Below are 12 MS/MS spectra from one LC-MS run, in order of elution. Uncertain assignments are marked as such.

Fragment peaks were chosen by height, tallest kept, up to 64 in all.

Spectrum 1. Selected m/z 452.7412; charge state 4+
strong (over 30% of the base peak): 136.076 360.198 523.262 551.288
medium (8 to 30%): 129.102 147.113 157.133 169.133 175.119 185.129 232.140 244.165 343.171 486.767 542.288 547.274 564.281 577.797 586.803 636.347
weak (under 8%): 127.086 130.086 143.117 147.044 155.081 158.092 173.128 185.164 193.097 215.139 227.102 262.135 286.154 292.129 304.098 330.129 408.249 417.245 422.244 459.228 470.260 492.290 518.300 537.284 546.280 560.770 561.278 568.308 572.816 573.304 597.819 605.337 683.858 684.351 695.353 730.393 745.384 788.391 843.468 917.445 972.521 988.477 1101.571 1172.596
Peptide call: YGPVGLVHLDAHPDTSK picked at isotope +2
Confidence in the match: uncertain, 50%
Next best: none in contention
Peak annotations:
129.102: y1-H2O
130.086: y1-NH3
136.076: Imm-Y
147.113: y1
193.097: a2
547.274: y5
560.770: y10^2
695.353: y13^2

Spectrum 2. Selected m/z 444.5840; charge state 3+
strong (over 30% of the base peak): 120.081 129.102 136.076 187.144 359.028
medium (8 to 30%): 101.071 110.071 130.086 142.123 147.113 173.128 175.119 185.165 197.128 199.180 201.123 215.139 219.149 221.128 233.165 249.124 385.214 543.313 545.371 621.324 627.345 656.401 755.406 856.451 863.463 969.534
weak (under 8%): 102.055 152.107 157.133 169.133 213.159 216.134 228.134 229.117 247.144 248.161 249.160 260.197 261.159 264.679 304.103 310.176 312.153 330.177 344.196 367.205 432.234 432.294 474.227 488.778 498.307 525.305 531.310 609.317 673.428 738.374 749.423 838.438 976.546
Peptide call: LTFLTQELHTK picked at isotope +1
Confidence in the match: secure, 99%
Next best: none in contention
Peak annotations:
101.071: Imm-Q
102.055: Imm-E
110.071: Imm-H
120.081: Imm-F
129.102: y1-H2O
130.086: y1-NH3
147.113: y1
187.144: a2
197.128: b2-H2O
215.139: b2
248.161: y2
344.196: b3-H2O
367.205: y3-H2O
385.214: y3
498.307: y4
627.345: y5
738.374: y6-NH3
755.406: y6
838.438: y7-H2O
856.451: y7
969.534: y8

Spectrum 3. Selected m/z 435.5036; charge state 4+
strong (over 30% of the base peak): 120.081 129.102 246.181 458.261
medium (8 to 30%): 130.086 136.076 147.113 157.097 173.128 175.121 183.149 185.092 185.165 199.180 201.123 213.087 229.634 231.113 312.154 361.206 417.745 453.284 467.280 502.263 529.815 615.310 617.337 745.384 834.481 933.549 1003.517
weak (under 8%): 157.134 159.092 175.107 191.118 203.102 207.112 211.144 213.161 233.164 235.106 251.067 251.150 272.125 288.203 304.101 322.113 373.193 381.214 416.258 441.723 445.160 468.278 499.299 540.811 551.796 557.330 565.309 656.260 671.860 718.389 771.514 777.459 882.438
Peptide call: LKGHEIVGVFTVPDVK picked at isotope +1
Confidence in the match: secure, 99%
Next best: none in contention
Peak annotations:
120.081: Imm-F
129.102: y1-H2O
130.086: y1-NH3
147.113: y1
157.097: internal-VG
173.128: internal-TV-CO
185.092: internal-PD-CO
185.165: internal-IV-CO
201.123: internal-TV
213.087: internal-PD
213.161: internal-IV
229.634: y4^2
246.181: y2
312.154: internal-VPD
361.206: y3
417.745: b8^2
458.261: y4
467.280: b9^2
540.811: b10^2
557.330: y5
565.309: b5
777.459: b7
834.481: b8
933.549: b9

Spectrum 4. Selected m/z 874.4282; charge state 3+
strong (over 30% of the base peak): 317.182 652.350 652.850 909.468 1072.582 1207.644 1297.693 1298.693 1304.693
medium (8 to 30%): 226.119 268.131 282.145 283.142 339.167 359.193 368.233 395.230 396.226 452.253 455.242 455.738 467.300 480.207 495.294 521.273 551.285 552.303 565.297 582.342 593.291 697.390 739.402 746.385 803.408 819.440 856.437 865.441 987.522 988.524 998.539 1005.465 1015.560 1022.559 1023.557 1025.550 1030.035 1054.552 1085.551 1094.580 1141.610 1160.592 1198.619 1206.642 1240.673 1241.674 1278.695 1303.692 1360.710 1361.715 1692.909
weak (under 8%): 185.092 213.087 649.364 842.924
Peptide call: GEDPYGQYILHLDGDKTISVM[+15.9949]PR picked at isotope +1
Confidence in the match: uncertain, 50%
Next best: none in contention
Peak annotations:
551.285: y10-H2O^2
819.440: y7
1030.035: y18^2
1692.909: y15-H2O

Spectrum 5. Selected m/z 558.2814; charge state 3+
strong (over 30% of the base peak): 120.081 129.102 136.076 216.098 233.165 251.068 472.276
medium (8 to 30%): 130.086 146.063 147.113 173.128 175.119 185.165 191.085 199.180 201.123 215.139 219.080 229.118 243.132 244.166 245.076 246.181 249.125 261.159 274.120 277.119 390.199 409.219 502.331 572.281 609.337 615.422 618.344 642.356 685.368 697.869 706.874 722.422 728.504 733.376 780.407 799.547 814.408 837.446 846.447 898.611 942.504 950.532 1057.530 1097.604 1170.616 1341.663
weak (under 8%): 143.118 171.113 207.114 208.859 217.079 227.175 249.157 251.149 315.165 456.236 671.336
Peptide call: MSIDEFLDLHPEVK
Confidence in the match: secure, 99%
Next best: none in contention
Peak annotations:
120.081: Imm-F
129.102: y1-H2O
130.086: y1-NH3
147.113: y1
191.085: a2
219.080: b2
246.181: y2
390.199: internal-EFL
472.276: y4
609.337: y5
671.336: y11^2
722.422: y6
837.446: y7
950.532: y8
1097.604: y9
1341.663: y11

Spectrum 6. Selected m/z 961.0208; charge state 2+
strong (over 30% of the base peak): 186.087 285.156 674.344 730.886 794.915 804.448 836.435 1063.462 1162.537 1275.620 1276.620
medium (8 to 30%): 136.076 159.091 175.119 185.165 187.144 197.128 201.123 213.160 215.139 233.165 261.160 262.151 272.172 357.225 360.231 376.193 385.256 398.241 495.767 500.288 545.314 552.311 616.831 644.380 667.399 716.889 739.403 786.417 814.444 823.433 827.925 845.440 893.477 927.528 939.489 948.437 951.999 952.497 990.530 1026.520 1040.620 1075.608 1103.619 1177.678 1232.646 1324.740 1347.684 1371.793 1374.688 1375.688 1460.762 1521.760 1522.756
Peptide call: SIRPVNHWIEDLQTLV picked at isotope +1
Confidence in the match: secure, 99%
Next best: none in contention
Peak annotations:
159.091: Imm-W
201.123: b2
213.160: y2-H2O
357.225: b3
495.767: b8^2
552.311: b9^2
616.831: b10^2
674.344: b11^2
730.886: b12^2
794.915: b13^2
804.448: b7
836.435: b14-H2O^2
845.440: b14^2
893.477: b15-NH3^2
951.999: p-NH3^2
952.497: p-NH3^2 M+1
990.530: b8
1103.619: b9
1232.646: b10
1347.684: b11
1460.762: b12

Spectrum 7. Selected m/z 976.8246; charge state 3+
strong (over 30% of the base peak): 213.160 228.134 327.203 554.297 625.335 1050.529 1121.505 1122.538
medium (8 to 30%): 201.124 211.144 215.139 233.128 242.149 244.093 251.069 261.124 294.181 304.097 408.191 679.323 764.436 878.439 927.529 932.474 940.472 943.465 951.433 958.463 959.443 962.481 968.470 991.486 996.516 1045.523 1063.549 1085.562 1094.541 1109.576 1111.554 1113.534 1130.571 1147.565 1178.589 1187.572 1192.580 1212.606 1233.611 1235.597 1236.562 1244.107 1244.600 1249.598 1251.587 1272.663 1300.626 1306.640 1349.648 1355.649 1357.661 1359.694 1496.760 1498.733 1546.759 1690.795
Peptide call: VINLNEGSPYETLHSYISNAVAPYFK picked at isotope +2
Confidence in the match: probable, 95%
Next best: none in contention
Peak annotations:
201.124: internal-IS
213.160: b2
215.139: internal-TL
228.134: internal-IN
233.128: internal-PY-CO
242.149: internal-AVA
244.093: internal-NE
261.124: internal-PY
294.181: y2
327.203: b3
408.191: internal-PYF
554.297: y4
625.335: y5
996.516: y9
1050.529: y18^2
1244.107: y22^2
1244.600: y22^2 M+1
1272.663: y11
1300.626: y23^2
1357.661: y24^2
1359.694: y12
1496.760: y13

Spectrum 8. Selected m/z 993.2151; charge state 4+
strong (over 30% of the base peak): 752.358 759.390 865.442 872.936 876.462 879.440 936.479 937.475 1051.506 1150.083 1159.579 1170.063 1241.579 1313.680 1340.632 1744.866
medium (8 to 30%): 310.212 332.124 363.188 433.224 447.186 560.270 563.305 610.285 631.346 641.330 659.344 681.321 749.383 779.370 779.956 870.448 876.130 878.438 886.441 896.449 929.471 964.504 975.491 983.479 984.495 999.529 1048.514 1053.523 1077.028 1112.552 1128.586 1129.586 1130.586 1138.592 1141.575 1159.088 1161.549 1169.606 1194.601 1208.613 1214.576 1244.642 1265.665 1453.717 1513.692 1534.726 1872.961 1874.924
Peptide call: HETLEAAIADYSETVNELGDTANALVESEHPESEAVK picked at isotope +1
Confidence in the match: favoured, 70%
Next best: HETLEAAIADYSETVN[+0.9840]ELGDTANALVESEHPESEAVK - outside chance, 20%
Either deamidation, or the instrument picked a heavier isotope.
Peak annotations under the best match:
433.224: b8^2
610.285: b5
681.321: b6
752.358: b7
759.390: y7
865.442: b8
878.438: y8-H2O
879.440: y8-H2O M+1
896.449: y8
936.479: b9
937.475: b9 M+1
1048.514: y20^2
1051.506: b10
1161.549: y22-NH3^2
1170.063: y22^2
1214.576: b11
1340.632: y12
1453.717: y13
1513.692: b14-H2O

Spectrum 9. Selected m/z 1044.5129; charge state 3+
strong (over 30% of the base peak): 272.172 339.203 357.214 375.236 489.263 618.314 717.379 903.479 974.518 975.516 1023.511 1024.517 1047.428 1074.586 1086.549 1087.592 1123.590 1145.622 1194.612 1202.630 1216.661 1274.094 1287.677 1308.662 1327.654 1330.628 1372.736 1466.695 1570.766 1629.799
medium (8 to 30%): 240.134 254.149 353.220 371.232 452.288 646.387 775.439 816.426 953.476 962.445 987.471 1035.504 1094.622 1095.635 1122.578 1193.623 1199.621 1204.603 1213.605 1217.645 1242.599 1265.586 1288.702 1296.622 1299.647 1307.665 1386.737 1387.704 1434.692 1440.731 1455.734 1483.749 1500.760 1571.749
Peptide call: VVGTILGENFM[+15.9949]HDAEQGLDLASVVENEVK picked at isotope +2
Confidence in the match: probable, 85%
Next best: none in contention
Peak annotations:
339.203: b4-H2O
357.214: b4
371.232: internal-VGTI
452.288: b5-H2O
489.263: y4
618.314: y5
717.379: y6
903.479: y8
974.518: y9
975.516: y9 M+1
1087.592: y10
1202.630: y11
1265.586: y23-NH3^2
1274.094: y23^2
1330.628: y24^2
1372.736: y13

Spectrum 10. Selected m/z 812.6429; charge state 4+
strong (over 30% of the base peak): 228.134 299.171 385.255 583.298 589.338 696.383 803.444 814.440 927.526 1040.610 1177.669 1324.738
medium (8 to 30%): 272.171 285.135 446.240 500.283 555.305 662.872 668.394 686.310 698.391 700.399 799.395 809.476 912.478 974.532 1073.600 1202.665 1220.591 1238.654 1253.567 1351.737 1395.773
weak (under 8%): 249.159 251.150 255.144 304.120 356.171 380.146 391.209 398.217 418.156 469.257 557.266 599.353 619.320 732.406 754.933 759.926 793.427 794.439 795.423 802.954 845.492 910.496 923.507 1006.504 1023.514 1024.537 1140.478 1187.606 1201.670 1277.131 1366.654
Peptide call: SNTDYIIGADSVLHESEDLFQLIESHEGK picked at isotope +1
Confidence in the match: probable, 90%
Next best: none in contention
Peak annotations:
418.156: b4
557.266: y5
686.310: y6
799.395: y7
912.478: y8
1023.514: y9-NH3
1187.606: y10
1220.591: y22^2
1277.131: y23^2

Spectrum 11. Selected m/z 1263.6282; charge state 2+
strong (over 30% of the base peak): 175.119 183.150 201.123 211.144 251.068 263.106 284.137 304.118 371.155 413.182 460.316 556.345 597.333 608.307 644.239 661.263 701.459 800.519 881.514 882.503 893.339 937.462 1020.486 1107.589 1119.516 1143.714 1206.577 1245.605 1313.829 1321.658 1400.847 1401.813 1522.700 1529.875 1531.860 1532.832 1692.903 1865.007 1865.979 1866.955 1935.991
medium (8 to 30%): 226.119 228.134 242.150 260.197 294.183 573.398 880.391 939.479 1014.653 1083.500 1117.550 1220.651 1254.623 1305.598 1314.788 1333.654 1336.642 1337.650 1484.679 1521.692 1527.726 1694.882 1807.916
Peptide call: AMSDANAGDYESGIETLVGAISLIK picked at isotope +1
Confidence in the match: secure, 99%
Next best: none in contention
Peak annotations:
228.134: internal-VGA
242.150: internal-GAI
260.197: y2
460.316: y4
573.398: y5
644.239: b7-NH3
661.263: b7
701.459: y7
800.519: y8
1014.653: y10
1143.714: y11
1254.623: p-NH3^2
1313.829: y13
1400.847: y14
1529.875: y15
1865.007: y18
1935.991: y19

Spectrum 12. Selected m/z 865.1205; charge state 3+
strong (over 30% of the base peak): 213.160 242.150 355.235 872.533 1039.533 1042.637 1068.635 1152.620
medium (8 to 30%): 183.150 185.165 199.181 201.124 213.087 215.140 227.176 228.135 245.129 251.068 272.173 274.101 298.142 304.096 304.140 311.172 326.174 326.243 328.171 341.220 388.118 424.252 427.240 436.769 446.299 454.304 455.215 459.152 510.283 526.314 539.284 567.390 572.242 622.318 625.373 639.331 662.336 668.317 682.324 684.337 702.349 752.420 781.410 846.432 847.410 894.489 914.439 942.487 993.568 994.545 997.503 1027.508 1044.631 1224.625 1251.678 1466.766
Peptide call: QM[+15.9949]EALLPDIVNTVLPFLGDTHPR picked at isotope +1
Confidence in the match: secure, 98%
Next best: none in contention
Peak annotations:
272.173: y2
326.174: internal-LPD
388.118: b3-NH3
459.152: b4-NH3
510.283: y4
539.284: internal-PDIVN
572.242: b5-NH3
682.324: y6
684.337: b6-H2O
702.349: b6
914.439: b8
942.487: y8
1027.508: b9
1039.533: y9
1152.620: y10
1251.678: y11
1466.766: y13

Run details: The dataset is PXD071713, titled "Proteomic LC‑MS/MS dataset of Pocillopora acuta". Derived from Pocillopora acuta. The sample: material: whole larvae (pool of 10); time: stage 4 settler. The enzyme used for digestion was trypsin. Mass spectrometer: Q Exactive HF. Fragmentation method: HCD.